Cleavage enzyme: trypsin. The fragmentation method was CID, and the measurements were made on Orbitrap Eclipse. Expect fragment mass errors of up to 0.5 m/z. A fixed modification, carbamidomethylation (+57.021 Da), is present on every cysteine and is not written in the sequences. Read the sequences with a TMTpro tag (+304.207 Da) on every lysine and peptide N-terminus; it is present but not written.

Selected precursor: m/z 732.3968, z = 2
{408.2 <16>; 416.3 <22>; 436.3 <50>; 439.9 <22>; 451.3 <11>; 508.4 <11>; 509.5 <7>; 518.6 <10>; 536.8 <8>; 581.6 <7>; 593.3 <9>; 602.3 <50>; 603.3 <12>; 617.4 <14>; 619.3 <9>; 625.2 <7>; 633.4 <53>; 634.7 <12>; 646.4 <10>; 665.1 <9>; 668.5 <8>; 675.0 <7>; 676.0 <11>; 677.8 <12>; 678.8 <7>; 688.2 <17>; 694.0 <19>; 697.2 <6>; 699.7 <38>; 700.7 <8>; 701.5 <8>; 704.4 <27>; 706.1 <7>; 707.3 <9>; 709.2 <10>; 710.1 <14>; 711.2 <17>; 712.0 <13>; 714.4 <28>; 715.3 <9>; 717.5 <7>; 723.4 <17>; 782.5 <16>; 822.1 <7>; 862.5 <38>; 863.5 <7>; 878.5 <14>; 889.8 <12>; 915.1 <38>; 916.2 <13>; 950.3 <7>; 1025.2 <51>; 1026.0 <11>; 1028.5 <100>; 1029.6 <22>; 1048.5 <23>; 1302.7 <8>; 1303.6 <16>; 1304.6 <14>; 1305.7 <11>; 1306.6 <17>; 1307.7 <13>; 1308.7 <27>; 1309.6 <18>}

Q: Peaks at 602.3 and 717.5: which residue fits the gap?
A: The residue mass of aspartate (D) is 115.0, which matches the gap of 115.2.

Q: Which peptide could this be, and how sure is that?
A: MPITDADQIR, 95%

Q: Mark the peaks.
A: 1028.5: y_9, 436.3: b_1, 602.3: y_5, 862.5: b_5, 1048.5: b_7, 416.3: y_3, 1029.6: y_9 13C, 723.4: prec-H2O^2, 408.2: a_1, 603.3: y_5 13C, 646.4: b_3, 863.5: b_5 13C, 717.5: y_6

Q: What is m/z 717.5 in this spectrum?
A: m/z 717.5 is identified as y_6, representing the last 6 residues (DADQIR), charge 1+.